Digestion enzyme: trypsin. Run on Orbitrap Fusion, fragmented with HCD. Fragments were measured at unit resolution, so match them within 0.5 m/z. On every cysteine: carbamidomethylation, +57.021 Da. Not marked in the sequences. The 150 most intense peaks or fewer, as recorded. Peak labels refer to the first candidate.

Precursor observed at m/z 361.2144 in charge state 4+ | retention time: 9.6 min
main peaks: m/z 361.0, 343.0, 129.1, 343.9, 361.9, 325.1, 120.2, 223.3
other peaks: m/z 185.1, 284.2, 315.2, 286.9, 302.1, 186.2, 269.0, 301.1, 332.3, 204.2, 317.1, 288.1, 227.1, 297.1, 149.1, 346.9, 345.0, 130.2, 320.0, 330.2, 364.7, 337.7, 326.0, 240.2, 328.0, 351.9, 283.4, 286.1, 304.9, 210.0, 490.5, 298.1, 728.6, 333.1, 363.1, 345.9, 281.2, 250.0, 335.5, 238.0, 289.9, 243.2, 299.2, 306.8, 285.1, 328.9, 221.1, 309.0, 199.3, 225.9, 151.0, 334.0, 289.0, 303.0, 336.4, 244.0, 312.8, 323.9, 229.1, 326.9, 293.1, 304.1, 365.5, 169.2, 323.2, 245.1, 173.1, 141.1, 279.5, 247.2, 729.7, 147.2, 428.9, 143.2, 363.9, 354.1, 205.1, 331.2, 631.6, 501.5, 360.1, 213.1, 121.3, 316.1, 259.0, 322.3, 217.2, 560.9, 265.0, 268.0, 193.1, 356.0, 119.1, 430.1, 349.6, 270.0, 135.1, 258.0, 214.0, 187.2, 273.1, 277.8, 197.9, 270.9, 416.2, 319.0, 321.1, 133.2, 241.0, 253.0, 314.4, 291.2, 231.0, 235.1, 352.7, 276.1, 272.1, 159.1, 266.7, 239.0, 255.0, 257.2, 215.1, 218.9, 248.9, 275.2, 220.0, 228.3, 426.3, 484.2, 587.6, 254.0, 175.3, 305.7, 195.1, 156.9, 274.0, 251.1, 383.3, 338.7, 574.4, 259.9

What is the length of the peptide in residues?
14 residues.

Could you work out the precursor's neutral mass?
From (m/z − 1.00728) × 4 we get 1440.828 Da.

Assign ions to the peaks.
y1 +K at 147.2; y2 +G at 204.2; y3 +K at 332.3; y7^2 at 364.7; y10^3 +IGK at 343.0; b4 at 416.2; y1-H2O at 129.1

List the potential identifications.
{"KETGIGKPADLKGK": "near certain, 99%"}

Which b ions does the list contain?
b4.